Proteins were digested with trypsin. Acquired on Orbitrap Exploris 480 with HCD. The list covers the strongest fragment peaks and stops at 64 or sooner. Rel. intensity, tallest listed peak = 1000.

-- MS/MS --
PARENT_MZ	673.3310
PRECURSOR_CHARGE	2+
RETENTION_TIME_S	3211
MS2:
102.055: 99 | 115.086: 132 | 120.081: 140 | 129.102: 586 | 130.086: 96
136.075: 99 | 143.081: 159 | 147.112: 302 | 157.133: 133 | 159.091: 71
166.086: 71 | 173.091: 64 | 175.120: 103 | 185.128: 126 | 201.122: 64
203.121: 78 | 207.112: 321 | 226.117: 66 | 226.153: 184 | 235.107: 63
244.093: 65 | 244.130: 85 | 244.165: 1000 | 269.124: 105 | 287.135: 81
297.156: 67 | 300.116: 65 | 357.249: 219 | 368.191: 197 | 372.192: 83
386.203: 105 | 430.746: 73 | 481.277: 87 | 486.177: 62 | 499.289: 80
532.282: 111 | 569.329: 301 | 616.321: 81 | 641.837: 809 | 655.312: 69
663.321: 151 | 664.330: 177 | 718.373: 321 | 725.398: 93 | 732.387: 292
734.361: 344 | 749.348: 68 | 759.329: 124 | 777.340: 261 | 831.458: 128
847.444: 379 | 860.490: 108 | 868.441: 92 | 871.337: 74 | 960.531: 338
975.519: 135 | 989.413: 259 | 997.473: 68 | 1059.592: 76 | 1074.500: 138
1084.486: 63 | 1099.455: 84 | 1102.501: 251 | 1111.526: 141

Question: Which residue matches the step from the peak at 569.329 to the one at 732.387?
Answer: For a gap of 163.058, the match is tyrosine (Y), with residue mass 163.063.

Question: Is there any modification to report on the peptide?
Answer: Yes. To report: cyclisation to pyroglutamate on the N-terminus.

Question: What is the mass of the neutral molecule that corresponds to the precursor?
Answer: The value is 1344.647 Da, the product of (m/z − 1.00728) and 2.

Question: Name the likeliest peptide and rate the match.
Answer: [-17.0265]-QSTADKYPDLPK, 0.90

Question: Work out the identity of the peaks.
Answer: 129.102: y_1-H2O; 130.086: y_1-NH3; 136.075: Imm-Y; 147.112: y_1; 226.153: y_2-H2O; 244.165: y_2; 300.116: b_3; 357.249: y_3; 430.746: y_7++; 486.177: b_5; 569.329: y_5; 664.330: precursor-H2O++; 732.387: y_6; 749.348: a_7; 759.329: b_7-H2O; 777.340: b_7; 860.490: y_7; 975.519: y_8; 989.413: b_9; 1074.500: a_10; 1084.486: b_10-H2O; 1102.501: b_10

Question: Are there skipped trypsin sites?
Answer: The number of missed sites is 1: after K6.

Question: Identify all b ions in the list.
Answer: b3, b5, b7, b9 and b10.

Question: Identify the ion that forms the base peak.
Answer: m/z 244.165: y_2, the last 2 residues (PK), charge 1+.

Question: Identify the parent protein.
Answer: Dipeptidyl-peptidase 5 (ptpA_1, A0A6N2SH00, Bacteroides intestinalis), residues 171 to 182; the same sequence is also encoded elsewhere (other genes: 2).